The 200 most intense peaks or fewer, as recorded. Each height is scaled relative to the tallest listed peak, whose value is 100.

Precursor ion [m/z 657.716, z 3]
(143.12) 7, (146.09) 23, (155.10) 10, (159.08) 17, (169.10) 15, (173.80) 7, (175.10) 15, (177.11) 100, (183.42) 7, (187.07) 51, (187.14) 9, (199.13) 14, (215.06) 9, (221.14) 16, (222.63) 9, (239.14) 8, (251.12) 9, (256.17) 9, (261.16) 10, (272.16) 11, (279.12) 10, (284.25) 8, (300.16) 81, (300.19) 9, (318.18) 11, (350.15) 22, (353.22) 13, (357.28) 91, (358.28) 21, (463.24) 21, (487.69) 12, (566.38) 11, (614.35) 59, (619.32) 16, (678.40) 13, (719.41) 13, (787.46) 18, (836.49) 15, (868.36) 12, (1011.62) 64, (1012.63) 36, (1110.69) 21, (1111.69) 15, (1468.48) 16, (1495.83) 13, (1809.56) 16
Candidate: DALVAFMLVGVLKPVVGDK (90%)
Mods: none
Elemental formula: C92H155N21O24S
Monoisotopic mass: 1970.1275 Da
Matched intensity: 46%
Backbone bonds with an ion: 5 of 18
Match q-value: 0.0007
Precursor neutral mass: 1970.126 Da
Order not shown by the fragments: D1-A2, V4-L8, G10-K13, P14-K19
Marked peaks: 159.08 (a(2)), 187.07 (b(2)), 256.17 (int VGV), 272.16 (a(3)), 300.16 (b(3)), 318.18 (int VAF), 350.15 (int AFM), 353.22 (int PVVG), 463.24 (int AFML), 614.35 (y(6)), 719.41 (b(14)-NH3^2), 836.49 (y(16)^2), 1011.62 (y(10)), 1012.63 (y(10) isotope), 1110.69 (y(11)), 1111.69 (y(11) isotope)

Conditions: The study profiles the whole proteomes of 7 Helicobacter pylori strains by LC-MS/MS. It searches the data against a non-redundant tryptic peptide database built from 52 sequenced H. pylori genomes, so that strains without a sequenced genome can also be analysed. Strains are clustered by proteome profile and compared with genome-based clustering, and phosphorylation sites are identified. Cleavage enzyme: trypsin.